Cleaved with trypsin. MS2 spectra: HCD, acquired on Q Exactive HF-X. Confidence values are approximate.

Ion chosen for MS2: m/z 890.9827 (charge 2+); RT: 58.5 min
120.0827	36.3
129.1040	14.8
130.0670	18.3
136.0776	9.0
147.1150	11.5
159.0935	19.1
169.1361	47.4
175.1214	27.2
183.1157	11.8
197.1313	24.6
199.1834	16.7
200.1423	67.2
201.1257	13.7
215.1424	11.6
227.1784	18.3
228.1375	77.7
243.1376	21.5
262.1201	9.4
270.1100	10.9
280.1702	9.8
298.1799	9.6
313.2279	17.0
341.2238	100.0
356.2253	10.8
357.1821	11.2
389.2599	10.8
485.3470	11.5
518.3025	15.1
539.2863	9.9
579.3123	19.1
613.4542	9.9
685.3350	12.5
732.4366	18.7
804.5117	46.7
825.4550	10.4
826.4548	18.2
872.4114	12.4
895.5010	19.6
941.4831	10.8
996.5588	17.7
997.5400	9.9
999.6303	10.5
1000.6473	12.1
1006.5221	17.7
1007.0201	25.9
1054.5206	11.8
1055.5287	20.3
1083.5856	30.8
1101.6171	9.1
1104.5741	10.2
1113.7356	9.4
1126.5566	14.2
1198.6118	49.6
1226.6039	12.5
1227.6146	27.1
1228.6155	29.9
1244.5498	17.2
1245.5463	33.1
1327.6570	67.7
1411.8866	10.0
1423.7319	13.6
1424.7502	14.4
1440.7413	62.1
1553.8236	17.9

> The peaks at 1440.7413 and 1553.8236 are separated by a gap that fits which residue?
They sit 113.0823 apart, and that matches leucine or isoleucine (L/I) (residue mass 113.0841).

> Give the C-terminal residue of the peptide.
The residue is arginine (R).

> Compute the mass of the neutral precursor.
First m/z − 1.00728, then × 2: 1779.951 Da.

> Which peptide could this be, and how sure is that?
* NLLLEDSTYTIETLR (0.99)

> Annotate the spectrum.
  175.1214 y(1)
  389.2599 y(3)
  518.3025 y(4)
  732.4366 y(6)
  895.5010 y(7)
  996.5588 y(8)
  1083.5856 y(9)
  1198.6118 y(10)
  1327.6570 y(11)
  1440.7413 y(12)
  1553.8236 y(13)
  228.1375 b(2)
  341.2238 b(3)
  825.4550 y(14)-NH3++
  200.1423 a(2)
  313.2279 a(3)
  197.1313 TI-H2O internal
  199.1834 LL-CO internal
  215.1424 TI internal
  227.1784 LL internal
  243.1376 LE internal
  356.2253 LLE internal
  136.0776 imm Y

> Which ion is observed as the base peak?
The ion b(3) gives the peak at m/z 341.2238; it corresponds to the first 3 residues (NLL), charge 1+.

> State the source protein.
Chromosome partition protein Smc (smc, A0A7Z8CXQ5, Carnobacterium divergens), residues 368 to 382.

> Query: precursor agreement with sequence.
By calculation the m/z is 890.9700, which means an error of +14.3 ppm.

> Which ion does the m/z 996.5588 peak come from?
m/z 996.5588 is y(8): the last 8 residues (TYTIETLR), charge 1+.